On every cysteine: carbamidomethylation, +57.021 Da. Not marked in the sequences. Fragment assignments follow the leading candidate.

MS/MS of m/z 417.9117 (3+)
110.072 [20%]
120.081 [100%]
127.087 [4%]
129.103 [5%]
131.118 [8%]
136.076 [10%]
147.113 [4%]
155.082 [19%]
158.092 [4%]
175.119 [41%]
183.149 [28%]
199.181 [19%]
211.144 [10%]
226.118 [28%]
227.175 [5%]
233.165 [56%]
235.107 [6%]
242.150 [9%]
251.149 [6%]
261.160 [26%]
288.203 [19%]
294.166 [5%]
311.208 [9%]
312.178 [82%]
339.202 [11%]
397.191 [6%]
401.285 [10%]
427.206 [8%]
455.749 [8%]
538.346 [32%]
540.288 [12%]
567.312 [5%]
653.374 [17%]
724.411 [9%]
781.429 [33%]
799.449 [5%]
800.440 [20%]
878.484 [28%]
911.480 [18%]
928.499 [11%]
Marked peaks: y1 at 175.119; y2 at 312.178; y3 at 427.206; y4 at 540.288; y5 at 653.374; y6 at 724.411; y7 at 781.429; y8 at 878.484; b2 at 261.160; y1-17 at 158.092; y2-18 at 294.166; a2 at 233.165; int. PG-28 at 127.087; int. PG at 155.082; int. IP-28 at 183.149; int. LI-28 at 199.181; int. IP at 211.144; int. PGA at 226.118; int. LI at 227.175; int. GAL at 242.150; int. IPGA at 339.202; int. PGALID at 567.312; imm(H) at 110.072; imm(F) at 120.081
Likeliest peptide: FLIPGALIDHR
Posterior probability: 0.99
Lower-ranked matches: none close
Mods: none | Monoisotopic mass: 1250.7135 Da | Precursor error: -0.2 ppm | Share of listed intensity explained: 77% | Bond coverage: 9 of 10 | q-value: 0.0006 | Observed mass: 1250.713 Da | Residues the ladder does not order: F1-L2

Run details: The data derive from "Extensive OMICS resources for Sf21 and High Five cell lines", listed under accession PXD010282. Species in the dataset: Spodoptera frugiperda and Trichoplusia ni. Experimental condition: strain: Sf21; material: cells; extract: tryptic peptides, high pH reversed-phase prefractionated; method: MaxQuant Andromeda peak list, HCD FTMS. Enzyme: trypsin. Fragment m/z values are singly charged equivalents where a charge could be assigned, and as recorded otherwise.